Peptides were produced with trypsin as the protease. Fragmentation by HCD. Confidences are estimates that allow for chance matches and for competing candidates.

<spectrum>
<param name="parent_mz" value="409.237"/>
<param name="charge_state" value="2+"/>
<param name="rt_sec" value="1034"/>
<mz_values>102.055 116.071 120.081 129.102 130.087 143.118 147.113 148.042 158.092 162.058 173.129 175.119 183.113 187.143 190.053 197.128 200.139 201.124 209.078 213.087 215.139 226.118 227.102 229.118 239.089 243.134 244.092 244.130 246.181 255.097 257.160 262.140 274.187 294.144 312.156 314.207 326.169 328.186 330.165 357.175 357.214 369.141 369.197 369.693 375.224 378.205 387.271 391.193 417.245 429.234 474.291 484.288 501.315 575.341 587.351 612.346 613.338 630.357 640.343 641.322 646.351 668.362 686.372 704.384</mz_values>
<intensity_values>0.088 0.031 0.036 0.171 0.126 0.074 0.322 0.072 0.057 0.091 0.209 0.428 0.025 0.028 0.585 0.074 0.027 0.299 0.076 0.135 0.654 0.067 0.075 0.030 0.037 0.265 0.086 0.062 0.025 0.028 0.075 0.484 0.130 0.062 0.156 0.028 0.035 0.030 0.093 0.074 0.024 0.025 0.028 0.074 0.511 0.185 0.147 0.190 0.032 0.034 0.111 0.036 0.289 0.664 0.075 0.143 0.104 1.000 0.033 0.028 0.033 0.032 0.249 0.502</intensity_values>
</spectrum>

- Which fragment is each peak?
  147.113 y1; 262.140 y2; 375.224 y3; 474.291 y4; 575.341 y5; 704.384 y6; 243.134 b2; 129.102 y1-H2O; 130.087 y1-NH3; 244.130 y2-H2O; 357.214 y3-H2O; 686.372 y6-H2O; 326.169 b3-H2O; 215.139 a2; 173.129 internal TV-CO; 183.113 internal TV-H2O; 201.124 internal TV; 229.118 internal LD; 312.156 internal ETV-H2O; 314.207 internal TVL; 328.186 internal VLD; 330.165 internal ETV; 429.234 internal TVLD; 102.055 imm. E

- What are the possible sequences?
  IETVLDK (0.99)

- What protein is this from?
  ABC-type transport system, permease (CD630_16150, Q186H0), residues 143 to 149 (not unique: other genes encoding it, 1).

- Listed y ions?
  y1, y2, y3, y4, y5 and y6.

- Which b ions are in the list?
  b2.